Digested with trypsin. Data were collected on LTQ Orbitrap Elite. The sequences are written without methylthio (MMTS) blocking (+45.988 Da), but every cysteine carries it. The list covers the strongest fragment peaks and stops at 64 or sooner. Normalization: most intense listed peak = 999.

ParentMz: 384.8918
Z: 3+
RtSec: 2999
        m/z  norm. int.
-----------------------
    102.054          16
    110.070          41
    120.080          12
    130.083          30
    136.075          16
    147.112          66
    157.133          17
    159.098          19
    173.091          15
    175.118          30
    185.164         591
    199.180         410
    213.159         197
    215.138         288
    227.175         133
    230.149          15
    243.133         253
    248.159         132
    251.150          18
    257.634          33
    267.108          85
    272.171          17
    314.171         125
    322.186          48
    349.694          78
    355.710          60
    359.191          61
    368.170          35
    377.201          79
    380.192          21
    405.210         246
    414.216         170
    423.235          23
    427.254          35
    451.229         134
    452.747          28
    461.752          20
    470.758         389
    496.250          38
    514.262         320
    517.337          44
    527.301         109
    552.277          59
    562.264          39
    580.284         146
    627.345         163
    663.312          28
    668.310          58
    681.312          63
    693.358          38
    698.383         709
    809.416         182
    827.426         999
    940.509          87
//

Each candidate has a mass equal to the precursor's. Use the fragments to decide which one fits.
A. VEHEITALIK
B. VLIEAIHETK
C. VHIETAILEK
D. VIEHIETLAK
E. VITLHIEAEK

Candidate B. Matched fragment ions of the b and y series: 2 for A, 15 for B, 2 for C, 5 for D and 5 for E.

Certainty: 0.99
Peak labels: 102.054 [immonium E], 110.070 [immonium H], 147.112 [y1], 185.164 [a2], 199.180 [internal-LI-28], 213.159 [b2], 215.138 [internal-IE-28], 227.175 [internal-LI], 230.149 [y2-18], 243.133 [internal-IE], 248.159 [y2], 251.150 [internal-IH], 257.634 [y4^2+], 267.108 [internal-HE], 314.171 [y5^2+], 322.186 [internal-AIH], 349.694 [y6^2+], 359.191 [y3-18], 377.201 [y3], 380.192 [internal-IHE], 405.210 [y7-18^2+], 414.216 [y7^2+], 427.254 [internal-LIEA], 451.229 [internal-EAIH], 461.752 [y8-18^2+], 470.758 [y8^2+], 496.250 [y4-18], 514.262 [y4], 527.301 [y9^2+], 627.345 [y5], 698.383 [y6], 809.416 [y7-18], 827.426 [y7], 940.509 [y8]